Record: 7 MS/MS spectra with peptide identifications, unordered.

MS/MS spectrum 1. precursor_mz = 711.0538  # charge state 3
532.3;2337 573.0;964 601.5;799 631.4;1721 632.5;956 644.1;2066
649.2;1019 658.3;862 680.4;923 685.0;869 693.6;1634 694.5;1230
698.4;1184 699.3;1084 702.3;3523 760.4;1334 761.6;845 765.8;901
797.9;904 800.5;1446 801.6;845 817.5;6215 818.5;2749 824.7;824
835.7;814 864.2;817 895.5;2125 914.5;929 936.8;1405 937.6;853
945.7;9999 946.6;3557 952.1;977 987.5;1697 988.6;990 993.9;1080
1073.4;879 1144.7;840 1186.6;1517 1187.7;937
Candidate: IKPPFDIGFEGLGEVVQASK
Match probability: 0.90
Marked peaks: 532.3 is y5 | 573.0 is b10^2 | 601.5 is b11^2 | 631.4 is y6 | 680.4 is b6-H2O | 698.4 is b6 | 760.4 is y7 | 761.6 is y7 isotope | 800.5 is b15^2 or y8-NH3 | 817.5 is y8 | 818.5 is y8 isotope | 945.7 is y18^2 | 987.5 is y10 | 988.6 is y10 isotope | 1144.7 is b10

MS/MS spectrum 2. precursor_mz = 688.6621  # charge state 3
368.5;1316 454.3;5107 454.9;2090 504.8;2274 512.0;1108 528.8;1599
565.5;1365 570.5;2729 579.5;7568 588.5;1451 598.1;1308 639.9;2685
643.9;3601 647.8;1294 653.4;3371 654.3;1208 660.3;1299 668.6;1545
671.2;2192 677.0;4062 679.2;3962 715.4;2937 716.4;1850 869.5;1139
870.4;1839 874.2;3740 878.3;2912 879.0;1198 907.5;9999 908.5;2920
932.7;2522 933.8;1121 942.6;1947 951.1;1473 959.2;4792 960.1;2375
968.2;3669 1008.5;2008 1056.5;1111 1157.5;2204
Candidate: KQYDSFTWTPDQTGVYK
Match probability: 0.90
Marked peaks: 454.3 is y8^2 | 504.8 is y9^2 | 528.8 is b8^2 | 570.5 is b9-H2O^2 | 579.5 is b9^2 | 598.1 is y10^2 | 870.4 is b7 | 878.3 is b15^2 | 907.5 is y8 | 908.5 is y8 isotope | 959.2 is b16^2 | 968.2 is y16^2 | 1008.5 is y9 | 1056.5 is b8 | 1157.5 is b9

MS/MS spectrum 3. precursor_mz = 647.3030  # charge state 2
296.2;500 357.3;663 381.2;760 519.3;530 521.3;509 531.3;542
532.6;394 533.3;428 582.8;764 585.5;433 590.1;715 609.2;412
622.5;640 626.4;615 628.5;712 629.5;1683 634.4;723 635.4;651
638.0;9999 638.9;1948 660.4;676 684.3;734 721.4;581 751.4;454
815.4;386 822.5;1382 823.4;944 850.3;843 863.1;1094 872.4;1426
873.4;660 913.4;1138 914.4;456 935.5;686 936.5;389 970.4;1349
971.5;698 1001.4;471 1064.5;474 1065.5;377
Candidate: C(+57.02)YGPGVEPMGVK
Match probability: 0.90
Marked peaks: 296.2 is a2 | 381.2 is b3 | 531.3 is y5 | 634.4 is b6 | 638.0 is prec-H2O^2 | 660.4 is y6 | 913.4 is y9 | 914.4 is y9 isotope | 970.4 is y10 | 971.5 is y10 isotope

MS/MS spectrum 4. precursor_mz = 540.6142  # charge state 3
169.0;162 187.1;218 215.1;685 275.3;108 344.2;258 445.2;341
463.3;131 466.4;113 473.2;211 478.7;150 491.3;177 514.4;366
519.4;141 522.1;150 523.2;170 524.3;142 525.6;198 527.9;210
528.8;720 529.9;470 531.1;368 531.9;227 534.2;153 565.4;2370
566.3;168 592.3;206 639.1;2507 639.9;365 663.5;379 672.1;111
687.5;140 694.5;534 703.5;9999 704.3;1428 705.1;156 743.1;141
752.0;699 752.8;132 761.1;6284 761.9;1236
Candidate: VDEFAQAVQEVEKK
Match probability: 0.90
Marked peaks: 187.1 is a2 | 215.1 is b2 | 344.2 is b3 | 473.2 is b4-H2O | 565.4 is y10^2 | 639.1 is y11^2 | 694.5 is y12-H2O^2 | 703.5 is y12^2 | 752.0 is y13-H2O^2 | 761.1 is y13^2

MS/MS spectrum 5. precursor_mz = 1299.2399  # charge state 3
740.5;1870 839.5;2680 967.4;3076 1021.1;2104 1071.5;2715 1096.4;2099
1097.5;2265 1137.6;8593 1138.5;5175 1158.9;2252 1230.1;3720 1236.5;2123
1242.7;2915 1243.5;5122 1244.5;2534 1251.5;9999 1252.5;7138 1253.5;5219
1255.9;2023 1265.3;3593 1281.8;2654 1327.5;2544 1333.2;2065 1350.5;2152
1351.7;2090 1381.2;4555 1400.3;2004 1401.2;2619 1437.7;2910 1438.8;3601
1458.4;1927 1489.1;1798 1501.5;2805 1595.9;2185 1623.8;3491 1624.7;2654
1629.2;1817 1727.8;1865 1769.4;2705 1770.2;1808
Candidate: HNPTEEMQEFQENLEGETEGESVNGPNEMTFTLK
Match probability: 0.90
Marked peaks: 740.5 is y6 | 839.5 is b7 | 967.4 is b8 | 1096.4 is b9 | 1137.6 is y10 | 1138.5 is y10 isotope | 1230.1 is b21^2 | 1243.5 is b10 | 1244.5 is b10 isotope | 1251.5 is y11 | 1252.5 is y11 isotope | 1327.5 is y24^2 | 1437.7 is y13 | 1623.8 is y15 | 1624.7 is y15 isotope | 1727.8 is b14

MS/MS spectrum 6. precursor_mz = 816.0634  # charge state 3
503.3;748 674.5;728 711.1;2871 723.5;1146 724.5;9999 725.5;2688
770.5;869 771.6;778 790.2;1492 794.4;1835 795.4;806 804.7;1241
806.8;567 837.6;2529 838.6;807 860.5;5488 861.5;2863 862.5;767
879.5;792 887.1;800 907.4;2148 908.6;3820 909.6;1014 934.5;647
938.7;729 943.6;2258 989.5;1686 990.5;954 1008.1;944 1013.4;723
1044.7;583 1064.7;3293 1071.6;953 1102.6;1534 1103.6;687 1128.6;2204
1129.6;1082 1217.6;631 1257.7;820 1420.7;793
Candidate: IIETNPGNPQDYGLFLADEDPK
Match probability: 0.90
Marked peaks: 674.5 is y6 | 770.5 is y7-NH3 | 804.7 is y14^2 | 887.1 is b16^2 | 908.6 is a9 | 934.5 is y8 | 938.7 is y17^2 | 1044.7 is b19^2 | 1064.7 is b10

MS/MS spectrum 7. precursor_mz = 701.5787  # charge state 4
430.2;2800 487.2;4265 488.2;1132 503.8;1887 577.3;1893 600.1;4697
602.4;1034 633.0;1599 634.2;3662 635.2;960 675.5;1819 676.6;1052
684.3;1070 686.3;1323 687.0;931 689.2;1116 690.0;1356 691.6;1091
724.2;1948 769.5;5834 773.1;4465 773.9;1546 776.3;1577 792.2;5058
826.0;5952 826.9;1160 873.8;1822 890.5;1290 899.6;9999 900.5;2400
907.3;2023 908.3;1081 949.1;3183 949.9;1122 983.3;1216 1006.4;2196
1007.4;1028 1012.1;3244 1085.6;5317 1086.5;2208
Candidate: LADKYNAMVFIDEC(+57.02)HGTGFFGPTGR
Match probability: 0.99
Marked peaks: 430.2 is y4 | 487.2 is y5 | 488.2 is y5 isotope | 503.8 is b9^2 | 577.3 is b10^2 | 600.1 is y16^3 | 634.2 is y6 | 635.2 is y6 isotope | 691.6 is b12^2 | 724.2 is b19^3 | 769.5 is y14^2 | 773.1 is b20^3 | 776.3 is b7 | 792.2 is b21^3 | 826.0 is y15^2 | 873.8 is y23^3 | 899.6 is y16^2 | 907.3 is b8 | 908.3 is b8 isotope | 949.1 is y17^2 | 983.3 is b17^2 | 1006.4 is b9 | 1007.4 is b9 isotope | 1012.1 is b18^2 | 1085.6 is b19^2

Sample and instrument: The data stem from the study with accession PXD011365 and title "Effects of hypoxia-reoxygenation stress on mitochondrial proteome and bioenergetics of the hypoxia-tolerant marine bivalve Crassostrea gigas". Sample origin: Magallana gigas. The digesting enzyme was trypsin. The fragment scans are low resolution (about ±0.5 m/z).